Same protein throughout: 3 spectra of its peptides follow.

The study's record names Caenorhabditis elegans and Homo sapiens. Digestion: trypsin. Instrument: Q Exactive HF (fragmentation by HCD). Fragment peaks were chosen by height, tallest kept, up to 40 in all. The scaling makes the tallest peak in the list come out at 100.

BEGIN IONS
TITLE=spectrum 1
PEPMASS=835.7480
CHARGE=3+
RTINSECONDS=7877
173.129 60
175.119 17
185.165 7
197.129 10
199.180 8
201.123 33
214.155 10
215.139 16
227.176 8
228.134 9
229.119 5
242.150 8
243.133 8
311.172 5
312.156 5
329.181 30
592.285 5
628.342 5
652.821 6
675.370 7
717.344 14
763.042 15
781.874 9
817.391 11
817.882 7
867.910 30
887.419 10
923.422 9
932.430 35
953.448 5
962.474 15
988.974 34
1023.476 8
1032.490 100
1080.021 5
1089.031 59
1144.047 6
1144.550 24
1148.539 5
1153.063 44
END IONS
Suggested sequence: TVQLSLETAEERADSAEQC(+57.02)LVR
Certainty: high, 99%
Not ruled out: none
Identified fragments: {"a2": 173.129, "y1": 175.119, "b2": 201.123, "internal QL-CO": 214.155, "internal LE-CO": 215.139, "internal VQ": 228.134, "internal QL": 242.150, "internal LE": 243.133, "b3-H2O": 311.172, "b3-NH3": 312.156, "b3": 329.181, "y11++": 652.821, "y12++": 717.344, "y13++": 781.874, "y14++": 817.391, "y15++": 867.910, "y16-H2O++": 923.422, "y16++": 932.430, "y8": 962.474, "y17++": 988.974, "y18-H2O++": 1023.476, "y18++": 1032.490, "y19-H2O++": 1080.021, "y19++": 1089.031, "y20-H2O++": 1144.047, "y20-NH3++": 1144.550, "y10": 1148.539, "y20++": 1153.063}

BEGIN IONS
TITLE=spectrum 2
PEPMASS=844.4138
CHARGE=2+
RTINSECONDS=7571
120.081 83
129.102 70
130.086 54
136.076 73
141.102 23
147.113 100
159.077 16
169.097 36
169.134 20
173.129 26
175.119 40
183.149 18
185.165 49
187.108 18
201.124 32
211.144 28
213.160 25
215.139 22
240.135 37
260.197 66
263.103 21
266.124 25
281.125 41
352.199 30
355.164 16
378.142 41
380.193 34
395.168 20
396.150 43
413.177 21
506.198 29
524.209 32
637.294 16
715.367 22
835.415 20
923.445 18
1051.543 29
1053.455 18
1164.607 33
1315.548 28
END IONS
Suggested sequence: EEHQLTDEAFDILK
Certainty: high, 99%
Not ruled out: none
Identified fragments: {"imm. F": 120.081, "y1-H2O": 129.102, "y1-NH3": 130.086, "y1": 147.113, "internal LT": 215.139, "y2": 260.197, "internal FD": 263.103, "internal HQ": 266.124, "b3-H2O": 378.142, "internal EHQ": 395.168, "b3": 396.150, "b4-H2O": 506.198, "b4": 524.209, "b5": 637.294, "y12++": 715.367, "parent-H2O++": 835.415, "y9": 1051.543, "b9": 1053.455, "y10": 1164.607, "b11": 1315.548}

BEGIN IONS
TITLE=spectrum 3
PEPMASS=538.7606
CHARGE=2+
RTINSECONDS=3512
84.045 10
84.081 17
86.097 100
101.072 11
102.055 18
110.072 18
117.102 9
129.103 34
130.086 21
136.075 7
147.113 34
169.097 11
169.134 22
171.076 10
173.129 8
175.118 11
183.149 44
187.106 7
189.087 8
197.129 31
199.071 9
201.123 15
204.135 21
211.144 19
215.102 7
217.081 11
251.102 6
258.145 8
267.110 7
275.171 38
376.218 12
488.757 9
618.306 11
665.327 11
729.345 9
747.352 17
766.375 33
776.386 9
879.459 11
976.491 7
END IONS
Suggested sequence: ESIEDEVAGK
Certainty: high, 99%
Not ruled out: none
Identified fragments: {"imm. E-H2O": 84.045, "imm. K-NH3": 84.081, "imm. L/I": 86.097, "a1": 102.055, "y1-H2O": 129.103, "y1-NH3": 130.086, "y1": 147.113, "internal SI-CO": 173.129, "y2-NH3": 187.106, "a2": 189.087, "b2-H2O": 199.071, "internal SI": 201.123, "y2": 204.135, "b2": 217.081, "y3-NH3": 258.145, "y3": 275.171, "y6": 618.306, "y7-H2O": 729.345, "y7": 747.352}

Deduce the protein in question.
Myosin-2 (myo-2, P12845, Caenorhabditis elegans).